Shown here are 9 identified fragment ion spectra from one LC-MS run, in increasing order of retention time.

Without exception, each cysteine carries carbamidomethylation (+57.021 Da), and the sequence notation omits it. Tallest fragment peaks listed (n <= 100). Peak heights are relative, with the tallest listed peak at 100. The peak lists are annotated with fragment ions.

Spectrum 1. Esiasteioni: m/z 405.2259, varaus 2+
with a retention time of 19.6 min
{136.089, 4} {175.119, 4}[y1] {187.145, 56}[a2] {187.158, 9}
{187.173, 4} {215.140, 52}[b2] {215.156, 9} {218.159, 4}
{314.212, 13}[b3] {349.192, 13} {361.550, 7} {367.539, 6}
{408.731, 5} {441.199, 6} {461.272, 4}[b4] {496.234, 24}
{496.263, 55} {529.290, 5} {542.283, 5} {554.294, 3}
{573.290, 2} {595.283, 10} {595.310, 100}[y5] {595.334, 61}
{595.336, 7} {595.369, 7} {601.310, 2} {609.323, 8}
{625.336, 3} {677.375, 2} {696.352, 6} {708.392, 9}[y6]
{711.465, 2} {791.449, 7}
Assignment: TLVFSSR
Match confidence: 90%
Calculated monoisotopic mass: 808.4443 Da | Error: -8.7 ppm | Bonds covered: 5 of 6 | Stretches of unproven order: none

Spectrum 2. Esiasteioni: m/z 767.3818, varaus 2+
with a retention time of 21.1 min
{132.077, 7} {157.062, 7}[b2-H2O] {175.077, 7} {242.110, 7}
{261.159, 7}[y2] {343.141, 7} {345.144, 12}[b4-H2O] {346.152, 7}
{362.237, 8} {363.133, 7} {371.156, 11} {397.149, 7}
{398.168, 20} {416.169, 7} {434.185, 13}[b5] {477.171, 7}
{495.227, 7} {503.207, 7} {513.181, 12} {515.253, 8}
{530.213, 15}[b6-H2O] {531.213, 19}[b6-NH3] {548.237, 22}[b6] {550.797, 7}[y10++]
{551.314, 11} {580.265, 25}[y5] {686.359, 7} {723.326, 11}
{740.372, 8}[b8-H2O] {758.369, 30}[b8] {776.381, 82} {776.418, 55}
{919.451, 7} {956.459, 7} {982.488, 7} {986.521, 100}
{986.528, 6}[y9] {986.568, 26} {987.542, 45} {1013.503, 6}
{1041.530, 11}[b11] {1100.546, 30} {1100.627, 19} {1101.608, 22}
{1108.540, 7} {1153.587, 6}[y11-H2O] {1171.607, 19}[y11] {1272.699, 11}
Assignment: SSSTANPIPVSMTNK
Match confidence: 99%
Calculated monoisotopic mass: 1532.7505 Da | Error: -0.9 ppm | Bonds covered: 7 of 14 | Stretches of unproven order: S1-T4, P7-I8, P9-V10, M12-T13, N14-K15

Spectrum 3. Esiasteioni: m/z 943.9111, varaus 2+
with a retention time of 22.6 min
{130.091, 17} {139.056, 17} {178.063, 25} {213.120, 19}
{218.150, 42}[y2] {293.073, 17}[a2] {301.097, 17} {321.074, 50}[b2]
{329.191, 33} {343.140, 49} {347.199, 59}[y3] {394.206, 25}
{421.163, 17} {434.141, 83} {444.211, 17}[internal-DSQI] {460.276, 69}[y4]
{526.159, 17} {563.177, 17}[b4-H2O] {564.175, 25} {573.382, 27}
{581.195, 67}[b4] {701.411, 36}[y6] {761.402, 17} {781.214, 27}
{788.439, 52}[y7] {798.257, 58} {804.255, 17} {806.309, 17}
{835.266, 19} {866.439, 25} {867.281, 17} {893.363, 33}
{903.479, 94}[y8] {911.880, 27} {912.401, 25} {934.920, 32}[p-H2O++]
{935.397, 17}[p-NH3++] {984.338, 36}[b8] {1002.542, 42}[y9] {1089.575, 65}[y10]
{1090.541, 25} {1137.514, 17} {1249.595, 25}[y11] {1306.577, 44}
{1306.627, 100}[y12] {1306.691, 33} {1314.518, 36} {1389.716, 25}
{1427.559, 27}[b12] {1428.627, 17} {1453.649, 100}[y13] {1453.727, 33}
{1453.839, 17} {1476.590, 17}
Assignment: CCLM(+15.99)GCSVDSQIIEAK
Match confidence: 99%
Calculated monoisotopic mass: 1885.8042 Da | Error: +1.8 ppm | Bonds covered: 12 of 15 | Stretches of unproven order: Q11-I12, A15-K16

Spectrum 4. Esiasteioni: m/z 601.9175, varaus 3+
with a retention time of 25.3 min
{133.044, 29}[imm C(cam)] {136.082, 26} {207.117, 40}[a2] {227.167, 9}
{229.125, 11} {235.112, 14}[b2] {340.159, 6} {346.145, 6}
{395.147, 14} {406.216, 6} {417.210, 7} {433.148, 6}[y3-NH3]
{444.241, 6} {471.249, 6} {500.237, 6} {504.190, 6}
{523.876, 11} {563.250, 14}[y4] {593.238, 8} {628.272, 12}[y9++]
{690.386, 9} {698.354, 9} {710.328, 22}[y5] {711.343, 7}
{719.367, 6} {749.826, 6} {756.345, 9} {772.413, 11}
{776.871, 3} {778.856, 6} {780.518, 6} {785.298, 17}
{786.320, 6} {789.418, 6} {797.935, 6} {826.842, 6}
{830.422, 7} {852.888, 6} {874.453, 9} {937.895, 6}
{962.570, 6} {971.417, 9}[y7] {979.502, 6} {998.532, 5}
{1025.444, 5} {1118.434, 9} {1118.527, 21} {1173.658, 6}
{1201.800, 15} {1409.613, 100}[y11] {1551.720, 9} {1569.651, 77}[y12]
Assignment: AYCPGHFTCFICDR
Match confidence: 90%
Calculated monoisotopic mass: 1802.7327 Da | Error: -1.1 ppm | Bonds covered: 6 of 13 | Stretches of unproven order: A1-Y2, P4-G5, H6-F7, T8-C9, I11-R14

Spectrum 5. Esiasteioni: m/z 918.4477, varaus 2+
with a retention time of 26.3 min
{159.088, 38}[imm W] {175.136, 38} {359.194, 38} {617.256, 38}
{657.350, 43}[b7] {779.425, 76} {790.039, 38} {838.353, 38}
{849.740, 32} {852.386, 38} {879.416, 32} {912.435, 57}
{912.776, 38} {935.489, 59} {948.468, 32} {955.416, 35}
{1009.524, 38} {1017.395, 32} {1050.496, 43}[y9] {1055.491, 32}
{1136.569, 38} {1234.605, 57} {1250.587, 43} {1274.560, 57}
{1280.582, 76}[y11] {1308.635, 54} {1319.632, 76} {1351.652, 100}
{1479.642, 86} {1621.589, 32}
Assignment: AATIQATEDGVVWAM(+15.99)TR
Match confidence: 90%
Calculated monoisotopic mass: 1834.8883 Da | Error: -4.1 ppm | Bonds covered: 3 of 16 | Stretches of unproven order: A1-A6, D9-R17

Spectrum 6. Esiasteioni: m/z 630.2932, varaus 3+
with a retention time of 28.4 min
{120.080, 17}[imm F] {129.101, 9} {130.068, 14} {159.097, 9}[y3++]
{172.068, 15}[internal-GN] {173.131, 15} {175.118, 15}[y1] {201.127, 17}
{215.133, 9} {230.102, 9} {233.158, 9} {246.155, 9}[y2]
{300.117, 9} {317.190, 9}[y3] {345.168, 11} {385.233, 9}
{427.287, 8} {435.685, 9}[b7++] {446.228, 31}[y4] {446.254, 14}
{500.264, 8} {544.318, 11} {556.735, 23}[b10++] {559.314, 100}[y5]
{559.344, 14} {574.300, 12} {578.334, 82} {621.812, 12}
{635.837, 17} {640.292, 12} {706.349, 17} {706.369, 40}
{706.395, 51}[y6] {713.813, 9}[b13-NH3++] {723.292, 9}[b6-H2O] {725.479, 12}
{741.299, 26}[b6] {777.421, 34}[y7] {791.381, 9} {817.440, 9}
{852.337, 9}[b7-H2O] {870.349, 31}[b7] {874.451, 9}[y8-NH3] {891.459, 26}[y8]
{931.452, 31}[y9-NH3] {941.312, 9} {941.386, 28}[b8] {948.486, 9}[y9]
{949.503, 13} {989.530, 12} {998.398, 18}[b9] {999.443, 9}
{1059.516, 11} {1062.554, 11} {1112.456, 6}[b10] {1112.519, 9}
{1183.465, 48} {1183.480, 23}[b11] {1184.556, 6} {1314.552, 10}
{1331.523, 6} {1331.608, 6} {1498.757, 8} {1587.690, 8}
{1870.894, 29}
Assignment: MAHNWTEAGNAFLEAAR
Match confidence: 99%
Calculated monoisotopic mass: 1887.8686 Da | Error: -5.7 ppm | Bonds covered: 11 of 16 | Stretches of unproven order: M1-T6

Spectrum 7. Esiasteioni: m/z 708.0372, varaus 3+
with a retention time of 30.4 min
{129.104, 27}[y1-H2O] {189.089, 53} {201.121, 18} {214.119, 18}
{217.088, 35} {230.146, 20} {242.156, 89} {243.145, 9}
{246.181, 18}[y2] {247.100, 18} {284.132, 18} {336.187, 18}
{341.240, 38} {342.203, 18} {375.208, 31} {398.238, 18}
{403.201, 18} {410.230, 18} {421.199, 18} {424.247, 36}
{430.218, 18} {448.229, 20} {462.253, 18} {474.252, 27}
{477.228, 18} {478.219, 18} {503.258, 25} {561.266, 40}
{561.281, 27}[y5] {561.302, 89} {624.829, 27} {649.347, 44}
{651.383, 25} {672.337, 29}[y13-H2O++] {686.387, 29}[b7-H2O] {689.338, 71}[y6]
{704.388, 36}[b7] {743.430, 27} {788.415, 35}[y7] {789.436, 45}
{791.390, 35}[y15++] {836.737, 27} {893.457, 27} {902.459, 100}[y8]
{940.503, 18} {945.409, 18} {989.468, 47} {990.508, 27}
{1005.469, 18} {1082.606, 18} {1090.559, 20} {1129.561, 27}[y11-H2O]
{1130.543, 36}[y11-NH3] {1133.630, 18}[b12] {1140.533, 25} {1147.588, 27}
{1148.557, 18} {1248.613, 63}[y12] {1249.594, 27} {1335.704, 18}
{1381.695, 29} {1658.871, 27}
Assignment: AGLVSLYGLTGTSNVQGEEVK
Match confidence: 90%
Calculated monoisotopic mass: 2121.0954 Da | Error: -2.6 ppm | Bonds covered: 9 of 20 | Stretches of unproven order: A1-L6, G8-L9, T10-T12, G17-E19, V20-K21

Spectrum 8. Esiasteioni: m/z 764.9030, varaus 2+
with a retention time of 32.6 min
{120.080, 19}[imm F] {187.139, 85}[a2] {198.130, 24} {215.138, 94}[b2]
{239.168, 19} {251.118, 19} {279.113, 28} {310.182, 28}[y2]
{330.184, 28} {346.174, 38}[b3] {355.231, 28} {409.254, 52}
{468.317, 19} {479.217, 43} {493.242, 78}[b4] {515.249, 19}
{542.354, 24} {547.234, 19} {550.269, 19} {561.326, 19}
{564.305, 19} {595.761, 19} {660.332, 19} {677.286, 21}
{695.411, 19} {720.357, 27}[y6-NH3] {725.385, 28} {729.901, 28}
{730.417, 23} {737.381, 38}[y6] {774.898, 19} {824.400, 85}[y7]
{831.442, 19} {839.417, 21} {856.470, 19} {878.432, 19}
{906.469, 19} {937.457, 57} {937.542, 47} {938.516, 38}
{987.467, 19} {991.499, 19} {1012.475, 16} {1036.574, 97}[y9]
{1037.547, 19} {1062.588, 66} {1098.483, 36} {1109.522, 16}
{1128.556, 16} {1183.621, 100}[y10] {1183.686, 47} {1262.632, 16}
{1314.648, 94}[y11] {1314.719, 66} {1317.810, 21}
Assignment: TIMFVISQAEVYK
Match confidence: 99%
Calculated monoisotopic mass: 1527.8007 Da | Error: -6.0 ppm | Bonds covered: 6 of 12 | Stretches of unproven order: T1-I2, V5-I6, Q8-V11, Y12-K13

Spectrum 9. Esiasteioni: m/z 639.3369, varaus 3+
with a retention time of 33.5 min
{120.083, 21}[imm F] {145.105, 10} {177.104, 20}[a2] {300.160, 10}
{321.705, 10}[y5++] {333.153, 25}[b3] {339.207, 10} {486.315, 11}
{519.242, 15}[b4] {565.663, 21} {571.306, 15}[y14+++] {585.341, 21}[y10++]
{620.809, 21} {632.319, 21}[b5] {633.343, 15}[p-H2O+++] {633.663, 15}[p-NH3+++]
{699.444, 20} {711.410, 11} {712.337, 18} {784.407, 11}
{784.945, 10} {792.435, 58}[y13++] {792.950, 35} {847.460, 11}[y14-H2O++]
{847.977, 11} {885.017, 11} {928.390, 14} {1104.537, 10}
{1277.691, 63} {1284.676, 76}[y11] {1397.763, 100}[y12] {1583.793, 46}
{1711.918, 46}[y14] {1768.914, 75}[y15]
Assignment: FGQWLDVVVDDRLPTR
Match confidence: 90%
Calculated monoisotopic mass: 1914.9952 Da | Error: -3.3 ppm | Bonds covered: 7 of 15 | Stretches of unproven order: V7-D11, R12-R16

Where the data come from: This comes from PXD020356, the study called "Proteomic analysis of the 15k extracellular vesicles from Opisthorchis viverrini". Species of origin: Opisthorchis viverrini. The study characterises the proteome of the larger extracellular vesicles (microvesicles pelleting at 15,000 g) released by the liver fluke Opisthorchis viverrini. Vesicles were split into surface-exposed peptides, luminal cargo and membrane-associated proteins, and each fraction was analysed by LC-MS/MS. Conditions of this sample: material: extracellular vesicles pelleting at 15,000 g (microvesicles); extract: EV cargo (luminal) proteins. The enzyme used for digestion was trypsin. The instrument was TripleTOF 6600.